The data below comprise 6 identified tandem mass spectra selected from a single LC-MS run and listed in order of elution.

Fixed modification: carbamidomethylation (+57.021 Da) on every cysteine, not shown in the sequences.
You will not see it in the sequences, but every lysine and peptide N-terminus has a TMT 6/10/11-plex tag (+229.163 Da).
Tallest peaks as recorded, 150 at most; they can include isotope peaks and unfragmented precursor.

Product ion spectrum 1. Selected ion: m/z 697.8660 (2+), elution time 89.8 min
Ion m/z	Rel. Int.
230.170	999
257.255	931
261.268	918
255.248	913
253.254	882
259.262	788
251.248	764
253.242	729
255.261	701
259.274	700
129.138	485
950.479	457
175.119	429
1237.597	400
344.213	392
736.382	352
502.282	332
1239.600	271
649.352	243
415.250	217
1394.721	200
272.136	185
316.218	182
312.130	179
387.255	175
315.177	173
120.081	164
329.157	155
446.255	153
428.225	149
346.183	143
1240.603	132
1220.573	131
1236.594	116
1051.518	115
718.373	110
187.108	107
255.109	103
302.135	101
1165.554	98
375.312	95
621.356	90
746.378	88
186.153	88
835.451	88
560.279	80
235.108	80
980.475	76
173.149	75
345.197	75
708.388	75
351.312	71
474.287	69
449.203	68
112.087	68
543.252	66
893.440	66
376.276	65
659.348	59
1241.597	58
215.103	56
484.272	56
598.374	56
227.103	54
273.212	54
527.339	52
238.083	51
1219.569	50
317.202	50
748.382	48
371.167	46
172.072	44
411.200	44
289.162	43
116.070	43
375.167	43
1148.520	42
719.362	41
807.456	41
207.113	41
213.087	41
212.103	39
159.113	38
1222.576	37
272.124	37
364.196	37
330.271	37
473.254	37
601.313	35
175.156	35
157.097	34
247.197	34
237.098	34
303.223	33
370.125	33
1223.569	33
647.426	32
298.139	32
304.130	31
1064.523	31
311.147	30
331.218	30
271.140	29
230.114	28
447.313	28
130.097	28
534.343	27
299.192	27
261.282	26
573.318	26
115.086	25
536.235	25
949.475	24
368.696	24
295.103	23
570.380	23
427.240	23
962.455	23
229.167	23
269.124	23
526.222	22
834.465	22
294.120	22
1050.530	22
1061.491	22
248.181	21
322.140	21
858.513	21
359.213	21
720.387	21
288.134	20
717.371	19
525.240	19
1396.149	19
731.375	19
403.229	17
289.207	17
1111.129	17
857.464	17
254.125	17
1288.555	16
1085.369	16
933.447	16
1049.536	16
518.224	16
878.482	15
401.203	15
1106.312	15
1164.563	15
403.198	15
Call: NASFSVDVGNR, 99%
Calculated mass: 1393.7153 Da | Source protein: Filamin (MGAL_10B000650, A0A8B6DL76)
Interpreted peaks:
m/z 175.119: y1
m/z 289.162: y2
m/z 346.183: y3
m/z 560.279: y5
m/z 659.348: y6
m/z 746.378: y7
m/z 893.440: y8
m/z 980.475: y9
m/z 1051.518: y10
m/z 344.213: b1
m/z 415.250: b2
m/z 502.282: b3
m/z 649.352: b4
m/z 736.382: b5
m/z 835.451: b6
m/z 950.479: b7
m/z 272.136: y2-NH3
m/z 329.157: y3-NH3
m/z 427.240: y4-H2O
m/z 428.225: y4-NH3
m/z 543.252: y5-NH3
m/z 484.272: b3-H2O
m/z 718.373: b5-H2O
m/z 719.362: b5-NH3
m/z 933.447: b7-NH3
m/z 316.218: a1
m/z 387.255: a2
m/z 474.287: a3
m/z 621.356: a4
m/z 708.388: a5
m/z 807.456: a6
m/z 1394.721: precursor
m/z 271.140: internal VGN
m/z 272.124: internal DVG
m/z 302.135: internal SVD
m/z 304.130: internal SFS-H2O
m/z 322.140: internal SFS
m/z 401.203: internal SVDV
m/z 449.203: internal FSVD
m/z 112.087: R-NH3 immonium
m/z 120.081: F immonium
m/z 230.170: intact tag
m/z 129.138: reporter ion

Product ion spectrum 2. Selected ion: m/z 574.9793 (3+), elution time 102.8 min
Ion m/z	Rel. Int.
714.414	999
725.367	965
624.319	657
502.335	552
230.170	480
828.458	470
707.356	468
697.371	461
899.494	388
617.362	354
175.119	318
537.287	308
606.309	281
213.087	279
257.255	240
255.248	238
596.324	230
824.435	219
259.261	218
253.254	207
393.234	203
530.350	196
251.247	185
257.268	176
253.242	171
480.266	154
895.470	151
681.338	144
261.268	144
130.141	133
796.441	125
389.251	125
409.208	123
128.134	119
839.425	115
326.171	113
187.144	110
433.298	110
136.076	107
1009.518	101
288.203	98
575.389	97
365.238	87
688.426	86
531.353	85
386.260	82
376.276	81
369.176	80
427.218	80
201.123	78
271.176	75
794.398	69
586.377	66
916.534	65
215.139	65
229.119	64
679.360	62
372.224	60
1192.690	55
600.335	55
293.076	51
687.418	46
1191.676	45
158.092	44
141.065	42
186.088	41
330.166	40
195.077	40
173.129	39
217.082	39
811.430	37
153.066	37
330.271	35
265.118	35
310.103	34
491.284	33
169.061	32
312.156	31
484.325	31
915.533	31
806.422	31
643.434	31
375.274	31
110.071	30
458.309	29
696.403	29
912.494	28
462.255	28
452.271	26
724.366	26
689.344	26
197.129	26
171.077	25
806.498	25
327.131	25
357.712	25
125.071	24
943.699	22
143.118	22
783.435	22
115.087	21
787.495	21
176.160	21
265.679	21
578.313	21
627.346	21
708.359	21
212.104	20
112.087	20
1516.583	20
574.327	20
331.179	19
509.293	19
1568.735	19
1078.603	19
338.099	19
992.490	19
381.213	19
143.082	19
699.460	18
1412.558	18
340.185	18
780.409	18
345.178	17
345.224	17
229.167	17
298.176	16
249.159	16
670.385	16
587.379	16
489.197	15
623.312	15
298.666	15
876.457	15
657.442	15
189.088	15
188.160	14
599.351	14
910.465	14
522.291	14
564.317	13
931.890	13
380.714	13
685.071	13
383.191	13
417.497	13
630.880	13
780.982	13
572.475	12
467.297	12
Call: YSGSTVANPDLTIR, 99%
Calculated mass: 1721.9151 Da | Source protein: Hemicentin (MGAL_10B047027, A0A8B6FU41)
Interpreted peaks:
m/z 175.119: y1
m/z 288.203: y2
m/z 389.251: y3
m/z 502.335: y4
m/z 617.362: y5
m/z 714.414: y6
m/z 357.712: y6(2+)
m/z 828.458: y7
m/z 899.494: y8
m/z 393.234: b1
m/z 480.266: b2
m/z 537.287: b3
m/z 624.319: b4
m/z 725.367: b5
m/z 824.435: b6
m/z 895.470: b7
m/z 1009.518: b8
m/z 158.092: y1-NH3
m/z 271.176: y2-NH3
m/z 372.224: y3-NH3
m/z 484.325: y4-H2O
m/z 599.351: y5-H2O
m/z 600.335: y5-NH3
m/z 696.403: y6-H2O
m/z 811.430: y7-NH3
m/z 462.255: b2-H2O
m/z 606.309: b4-H2O
m/z 707.356: b5-H2O
m/z 806.422: b6-H2O
m/z 992.490: b8-NH3
m/z 365.238: a1
m/z 452.271: a2
m/z 509.293: a3
m/z 596.324: a4
m/z 697.371: a5
m/z 796.441: a6
m/z 171.077: internal ST-H2O
m/z 173.129: internal TV-CO
m/z 186.088: internal AN
m/z 187.144: internal LT-CO
m/z 189.088: internal ST
m/z 197.129: internal LT-H2O
m/z 201.123: internal TV
m/z 212.104: internal NP
m/z 213.087: internal PD
m/z 215.139: internal LT
m/z 229.119: internal DL
m/z 312.156: internal DLT-H2O
m/z 326.171: internal PDL
m/z 327.131: internal NPD
m/z 330.166: internal DLT
m/z 345.178: internal GSTV
m/z 427.218: internal PDLT
m/z 112.087: R-NH3 immonium
m/z 136.076: Y immonium
m/z 230.170: intact tag
m/z 128.134: reporter ion
m/z 130.141: reporter ion
m/z 708.359: b5-H2O isotope

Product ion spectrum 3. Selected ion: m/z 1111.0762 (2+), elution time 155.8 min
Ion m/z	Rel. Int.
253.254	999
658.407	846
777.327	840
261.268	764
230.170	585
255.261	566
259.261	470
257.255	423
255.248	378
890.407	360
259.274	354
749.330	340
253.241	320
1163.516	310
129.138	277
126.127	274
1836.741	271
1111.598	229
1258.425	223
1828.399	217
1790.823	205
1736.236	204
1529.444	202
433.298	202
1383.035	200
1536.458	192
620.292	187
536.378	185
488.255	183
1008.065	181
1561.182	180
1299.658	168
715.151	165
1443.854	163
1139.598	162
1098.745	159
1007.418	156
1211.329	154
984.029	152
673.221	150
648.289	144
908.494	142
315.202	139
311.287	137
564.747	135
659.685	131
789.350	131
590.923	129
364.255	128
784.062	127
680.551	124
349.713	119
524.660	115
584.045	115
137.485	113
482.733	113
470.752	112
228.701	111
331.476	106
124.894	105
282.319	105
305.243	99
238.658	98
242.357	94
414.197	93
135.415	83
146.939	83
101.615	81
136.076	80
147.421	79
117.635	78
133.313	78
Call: EECEIICMVGLPGAGK, 90%
Calculated mass: 2220.1358 Da | Source protein: Heterogeneous nuclear ribonucleoprotein U-like protein 1 (MGAL_10B089237, A0A8B6GMB0)
Interpreted peaks:
m/z 433.298: y2
m/z 658.407: y5
m/z 488.255: b2
m/z 648.289: b3
m/z 777.327: b4
m/z 890.407: b5
m/z 1163.516: b7
m/z 620.292: a3
m/z 749.330: a4
m/z 230.170: intact tag
m/z 126.127: reporter ion
m/z 129.138: reporter ion

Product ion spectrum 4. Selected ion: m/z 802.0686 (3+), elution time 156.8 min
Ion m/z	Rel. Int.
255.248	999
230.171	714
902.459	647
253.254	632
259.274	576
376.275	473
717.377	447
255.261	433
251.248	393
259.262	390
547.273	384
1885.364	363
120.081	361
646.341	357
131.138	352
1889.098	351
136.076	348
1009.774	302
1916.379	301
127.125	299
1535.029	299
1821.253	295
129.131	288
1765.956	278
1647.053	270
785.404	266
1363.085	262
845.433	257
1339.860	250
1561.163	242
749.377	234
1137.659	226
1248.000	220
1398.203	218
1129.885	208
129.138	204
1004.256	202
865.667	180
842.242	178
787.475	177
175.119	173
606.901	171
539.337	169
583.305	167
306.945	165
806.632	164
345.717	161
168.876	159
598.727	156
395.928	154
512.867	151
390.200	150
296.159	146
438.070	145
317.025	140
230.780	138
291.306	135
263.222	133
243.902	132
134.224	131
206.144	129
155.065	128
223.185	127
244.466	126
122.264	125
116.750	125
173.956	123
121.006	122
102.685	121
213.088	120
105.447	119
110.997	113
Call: DMAVAAGGVVFGDEADMYK, 90%
Calculated mass: 2403.1856 Da | Source protein: Chaperonin GroEL (MGAL_10B065034, A0A8B6GSX9)
Interpreted peaks:
m/z 376.275: y1
m/z 539.337: y2
m/z 785.404: y4
m/z 547.273: b3
m/z 646.341: b4
m/z 717.377: b5
m/z 845.433: b7
m/z 902.459: b8
m/z 120.081: F immonium
m/z 136.076: Y immonium
m/z 230.171: intact tag
m/z 127.125: reporter ion
m/z 129.131: reporter ion
m/z 129.138: reporter ion
m/z 131.138: reporter ion

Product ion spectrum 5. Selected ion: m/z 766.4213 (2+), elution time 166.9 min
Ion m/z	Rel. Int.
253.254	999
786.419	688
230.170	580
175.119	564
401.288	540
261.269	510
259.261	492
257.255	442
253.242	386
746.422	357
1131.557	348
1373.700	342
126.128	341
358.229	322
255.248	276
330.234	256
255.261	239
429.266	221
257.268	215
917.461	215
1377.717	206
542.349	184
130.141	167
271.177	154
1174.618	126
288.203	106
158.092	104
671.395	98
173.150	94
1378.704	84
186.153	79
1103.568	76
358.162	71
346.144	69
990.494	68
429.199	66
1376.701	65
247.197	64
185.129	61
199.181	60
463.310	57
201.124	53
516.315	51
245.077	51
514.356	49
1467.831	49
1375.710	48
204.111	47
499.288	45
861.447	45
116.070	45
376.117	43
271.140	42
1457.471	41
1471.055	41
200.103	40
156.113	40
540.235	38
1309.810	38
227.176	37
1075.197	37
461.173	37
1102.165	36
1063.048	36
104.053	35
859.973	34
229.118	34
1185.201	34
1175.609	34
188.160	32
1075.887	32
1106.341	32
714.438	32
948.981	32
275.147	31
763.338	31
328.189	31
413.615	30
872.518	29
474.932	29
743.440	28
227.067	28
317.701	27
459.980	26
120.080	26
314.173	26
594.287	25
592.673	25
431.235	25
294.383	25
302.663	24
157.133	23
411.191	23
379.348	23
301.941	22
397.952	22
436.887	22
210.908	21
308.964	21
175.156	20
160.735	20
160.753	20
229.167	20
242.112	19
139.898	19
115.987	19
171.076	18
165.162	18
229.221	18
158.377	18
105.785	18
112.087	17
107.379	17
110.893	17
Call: QALEDMVDILR, 99%
Calculated mass: 1530.8279 Da | Source protein: T-complex protein 1 subunit gamma (MGAL_10B045518, A0A8B6E7D7)
Interpreted peaks:
m/z 175.119: y1
m/z 288.203: y2
m/z 401.288: y3
m/z 516.315: y4
m/z 746.422: y6
m/z 861.447: y7
m/z 431.235: y7(2+)
m/z 990.494: y8
m/z 1103.568: y9
m/z 1174.618: y10
m/z 358.229: b1
m/z 429.266: b2
m/z 542.349: b3
m/z 671.395: b4
m/z 786.419: b5
m/z 917.461: b6
m/z 1131.557: b8
m/z 158.092: y1-NH3
m/z 271.177: y2-NH3
m/z 499.288: y4-NH3
m/z 330.234: a1
m/z 514.356: a3
m/z 314.173: internal ALE
m/z 328.189: internal VDI
m/z 346.144: internal DMV
m/z 358.162: internal LED
m/z 376.117: internal EDM
m/z 429.199: internal ALED
m/z 461.173: internal DMVD
m/z 104.053: M immonium
m/z 112.087: R-NH3 immonium
m/z 230.170: intact tag
m/z 126.128: reporter ion
m/z 130.141: reporter ion

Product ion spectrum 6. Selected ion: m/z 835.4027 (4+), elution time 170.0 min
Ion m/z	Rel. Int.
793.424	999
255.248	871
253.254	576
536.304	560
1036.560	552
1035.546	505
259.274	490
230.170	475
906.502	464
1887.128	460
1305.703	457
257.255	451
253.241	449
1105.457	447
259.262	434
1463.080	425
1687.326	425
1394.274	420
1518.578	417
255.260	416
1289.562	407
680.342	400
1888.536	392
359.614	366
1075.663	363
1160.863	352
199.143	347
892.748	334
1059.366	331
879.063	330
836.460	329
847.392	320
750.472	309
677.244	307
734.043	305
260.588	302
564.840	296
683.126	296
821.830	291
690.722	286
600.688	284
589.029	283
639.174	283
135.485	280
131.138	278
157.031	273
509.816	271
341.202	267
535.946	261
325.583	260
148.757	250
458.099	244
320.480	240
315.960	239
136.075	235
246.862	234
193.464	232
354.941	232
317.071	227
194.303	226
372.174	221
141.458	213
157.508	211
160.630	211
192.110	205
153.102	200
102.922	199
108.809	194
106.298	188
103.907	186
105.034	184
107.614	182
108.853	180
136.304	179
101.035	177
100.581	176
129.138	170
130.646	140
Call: YDATLIEINPMTEGATGQVYCMDCK, 90%
Calculated mass: 3337.5745 Da | Source protein: Succinate--CoA ligase [ADP-forming] subunit beta, mitochondrial (MGAL_10B061959, A0A8B6DVC9)
Interpreted peaks:
m/z 536.304: y2
m/z 1105.457: y6
m/z 680.342: b4
m/z 793.424: b5
m/z 906.502: b6
m/z 1035.546: b7
m/z 136.075: Y immonium
m/z 230.170: intact tag
m/z 129.138: reporter ion
m/z 131.138: reporter ion

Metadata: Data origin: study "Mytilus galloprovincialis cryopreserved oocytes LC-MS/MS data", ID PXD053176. This sample is of Mytilus galloprovincialis origin. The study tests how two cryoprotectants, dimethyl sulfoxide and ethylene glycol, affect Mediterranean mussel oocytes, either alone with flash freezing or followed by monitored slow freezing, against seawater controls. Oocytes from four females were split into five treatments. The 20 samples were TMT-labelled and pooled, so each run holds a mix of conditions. Experimental condition: material: oocytes; multiplexed conditions: seawater control, DMSO 1.5 M, ethylene glycol 1.5 M, each cryoprotectant with flash freezing or monitored slow freezing; fraction: 4. The protease here was trypsin. Measurements were performed with LTQ Orbitrap Elite as the instrument.